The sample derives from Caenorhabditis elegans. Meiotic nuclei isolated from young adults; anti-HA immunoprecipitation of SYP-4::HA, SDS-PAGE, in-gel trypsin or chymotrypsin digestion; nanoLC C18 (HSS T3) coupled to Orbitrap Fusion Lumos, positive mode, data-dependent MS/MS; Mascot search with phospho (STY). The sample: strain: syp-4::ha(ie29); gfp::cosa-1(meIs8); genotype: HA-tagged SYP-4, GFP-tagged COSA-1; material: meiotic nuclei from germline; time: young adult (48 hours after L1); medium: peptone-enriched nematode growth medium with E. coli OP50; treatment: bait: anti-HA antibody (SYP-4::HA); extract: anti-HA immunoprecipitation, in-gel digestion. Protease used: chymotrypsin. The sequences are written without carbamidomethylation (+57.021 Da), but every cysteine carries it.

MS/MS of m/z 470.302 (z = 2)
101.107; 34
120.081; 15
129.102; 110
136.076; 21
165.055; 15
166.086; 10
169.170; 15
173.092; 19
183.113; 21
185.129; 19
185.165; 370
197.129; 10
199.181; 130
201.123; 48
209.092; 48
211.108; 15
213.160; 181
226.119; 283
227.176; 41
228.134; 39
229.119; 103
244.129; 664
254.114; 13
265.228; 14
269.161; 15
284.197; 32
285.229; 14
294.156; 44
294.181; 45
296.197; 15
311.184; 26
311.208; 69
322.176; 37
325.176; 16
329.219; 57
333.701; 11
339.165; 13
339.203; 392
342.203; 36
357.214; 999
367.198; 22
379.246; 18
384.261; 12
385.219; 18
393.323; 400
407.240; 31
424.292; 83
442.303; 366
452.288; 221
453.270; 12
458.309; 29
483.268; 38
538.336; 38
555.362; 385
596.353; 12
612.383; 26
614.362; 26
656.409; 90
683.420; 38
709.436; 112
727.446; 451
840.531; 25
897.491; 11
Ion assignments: a2+ (185.165), b2+ (213.160), y2-H2O+ (227.176), b3+ (284.197), int PGR (311.184), y3-NH3+ (384.261), y4+ (458.309), y5-NH3+ (538.336), y5+ (555.362), y6+ (656.409), y7-H2O+ (709.436), y7+ (727.446), y8+ (840.531)
Potential peptides:
* VIATPGRIL (0.90)
* LVATPGRLL (0.05)
PTMs: none | Calculated mass: 938.5913 Da | Matched intensity: 27% | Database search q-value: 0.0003 | Neutral mass: 938.589 Da